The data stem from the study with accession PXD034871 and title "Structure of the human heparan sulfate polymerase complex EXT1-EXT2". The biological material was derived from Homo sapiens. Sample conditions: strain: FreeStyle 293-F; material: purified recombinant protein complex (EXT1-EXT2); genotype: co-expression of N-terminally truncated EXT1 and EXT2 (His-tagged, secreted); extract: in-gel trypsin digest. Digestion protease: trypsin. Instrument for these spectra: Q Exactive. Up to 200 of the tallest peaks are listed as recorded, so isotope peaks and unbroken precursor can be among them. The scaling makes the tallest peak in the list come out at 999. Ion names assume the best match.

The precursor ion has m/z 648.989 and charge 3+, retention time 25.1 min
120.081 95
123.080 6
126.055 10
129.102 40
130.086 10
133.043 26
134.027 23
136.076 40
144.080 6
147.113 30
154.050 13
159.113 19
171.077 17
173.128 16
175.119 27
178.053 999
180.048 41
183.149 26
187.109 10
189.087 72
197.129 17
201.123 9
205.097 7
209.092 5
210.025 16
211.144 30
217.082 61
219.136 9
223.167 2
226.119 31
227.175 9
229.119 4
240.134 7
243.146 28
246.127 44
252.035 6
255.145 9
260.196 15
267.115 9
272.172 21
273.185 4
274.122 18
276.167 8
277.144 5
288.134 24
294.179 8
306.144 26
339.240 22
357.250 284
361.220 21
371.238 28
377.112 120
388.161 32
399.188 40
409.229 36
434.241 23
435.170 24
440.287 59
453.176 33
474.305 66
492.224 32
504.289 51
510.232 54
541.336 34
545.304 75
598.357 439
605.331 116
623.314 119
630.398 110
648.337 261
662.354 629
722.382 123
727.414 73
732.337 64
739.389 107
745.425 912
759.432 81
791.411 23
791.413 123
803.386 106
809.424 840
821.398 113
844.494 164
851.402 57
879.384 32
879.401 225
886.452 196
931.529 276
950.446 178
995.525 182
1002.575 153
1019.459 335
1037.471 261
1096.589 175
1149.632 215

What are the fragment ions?
120.081 is imm F, 129.102 is y1-H2O+, 130.086 is y1-NH3+, 133.043 is imm C(cam), 147.113 is y1+, 159.113 is internal SV-CO, 183.149 is internal PL-CO, 187.109 is internal SV, 189.087 is a2+, 205.097 is internal FG, 211.144 is internal PL, 217.082 is b2+, 243.146 is internal NK, 246.127 is internal C[Carbamidomethyl]I-CO, 260.196 is y2+, 274.122 is internal C[Carbamidomethyl]I, 288.134 is internal FAS-H2O, 306.144 is internal FAS, 339.240 is y3-H2O+, 357.250 is y3+, 377.112 is b3+, 434.241 is internal KFAS, 440.287 is y4-CH4SO+, 504.289 is y4+, 510.232 is b9-H2O++, 541.336 is y5-CH4SO+, 598.357 is y6-CH4SO+, 605.331 is y5+, 662.354 is y6+, 732.337 is b6+, 745.425 is y7-CH4SO+, 791.413 is y7-H2O+, 809.424 is y7+, 844.494 is y8-CH4SO+, 851.402 is a7+, 879.401 is b7+, 931.529 is y9-CH4SO+, 950.446 is b8+, 995.525 is y9+, 1019.459 is b9-H2O+, 1037.471 is b9+, 1149.632 is y11-CH4SO+

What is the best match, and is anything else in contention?
SEC[Carbamidomethyl]INKFASVFGTM[Oxidation]PLK (confident, 99%)

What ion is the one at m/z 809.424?
The ion y7+ accounts for m/z 809.424: the last 7 residues (FGTMPLK), charge 1+.

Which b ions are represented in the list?
b2, b3, b6, b7, b8 and b9.